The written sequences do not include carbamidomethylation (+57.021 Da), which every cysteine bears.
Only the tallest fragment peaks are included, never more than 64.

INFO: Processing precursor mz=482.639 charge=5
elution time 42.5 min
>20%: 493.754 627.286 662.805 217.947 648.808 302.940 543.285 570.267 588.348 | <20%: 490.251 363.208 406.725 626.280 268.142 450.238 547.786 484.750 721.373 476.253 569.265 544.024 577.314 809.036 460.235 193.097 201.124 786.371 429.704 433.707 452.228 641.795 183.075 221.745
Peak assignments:
ion	m/z
y5	588.348
y6 2+	363.208
y7 2+	406.725
y8 2+	450.238
y9 2+	493.754
y10 2+	543.285
b2	268.142
b4	452.228
b7 2+	433.707
b8 2+	490.251
b9 2+	570.267
b10 2+	627.286
b11 2+	662.805
y9-H2O 2+	484.750
What it could be:
1) (-17.03)-QRPSEERICNAVSSSHGLDRK - 0.99
Elemental formula: C97H161N35O35S
Bonds covered: 12 of 20
Organism: Homo sapiens
Residues whose order the peaks leave open: Q1-R2, P3-S4, E5-R7, G17-K21

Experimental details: The analysed material came from Homo sapiens. The sample: strain: HEK293; material: cells; extract: FLAG immunoprecipitation. Digested with trypsin. Instrument: Q Exactive HF (fragmentation by HCD).